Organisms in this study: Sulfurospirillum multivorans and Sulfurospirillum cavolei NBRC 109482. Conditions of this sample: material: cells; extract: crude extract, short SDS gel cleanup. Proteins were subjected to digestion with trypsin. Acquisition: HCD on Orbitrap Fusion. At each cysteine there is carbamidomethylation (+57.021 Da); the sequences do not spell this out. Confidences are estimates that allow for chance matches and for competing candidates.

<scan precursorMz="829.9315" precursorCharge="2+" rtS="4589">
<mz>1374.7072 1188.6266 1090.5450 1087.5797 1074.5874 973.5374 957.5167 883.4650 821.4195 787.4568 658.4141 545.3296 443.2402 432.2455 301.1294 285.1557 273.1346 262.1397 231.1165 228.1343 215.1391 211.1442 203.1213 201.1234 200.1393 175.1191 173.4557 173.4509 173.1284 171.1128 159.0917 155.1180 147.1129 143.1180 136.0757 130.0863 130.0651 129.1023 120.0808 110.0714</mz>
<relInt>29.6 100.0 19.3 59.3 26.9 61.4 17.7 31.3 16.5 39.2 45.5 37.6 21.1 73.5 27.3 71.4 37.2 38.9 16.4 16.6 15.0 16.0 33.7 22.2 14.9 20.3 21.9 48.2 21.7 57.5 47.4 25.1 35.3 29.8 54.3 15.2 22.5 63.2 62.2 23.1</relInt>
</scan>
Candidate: VANWTNWELLGLDK
Certainty: 99%
Molecular formula: C77H115N19O22
Monoisotopic mass: 1657.8464 Da
Error: +1.2 ppm
Backbone bonds with an ion: 11 of 13
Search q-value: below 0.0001
Source protein: Flavinylation-associated cytochrome domain-containing protein (SMUL_0391, A0AA86DX70)
Position in protein: 34-47
Protein's organism: Sulfurospirillum multivorans
Measured neutral mass: 1657.848 Da
Residues whose order the peaks leave open: V1-A2, G11-L12
Assigned peaks:
y1-H2O	129.1023
y1-NH3	130.0863
a2	143.1180
y1	147.1129
imm(W)	159.0917
b2	171.1128
y2	262.1397
int(NW-CO)	273.1346
b3	285.1557
int(NW)	301.1294
y4	432.2455
y5	545.3296
y6	658.4141
y7	787.4568
parent-NH3++	821.4195
y8	973.5374
y9	1087.5797
y10	1188.6266
y11	1374.7072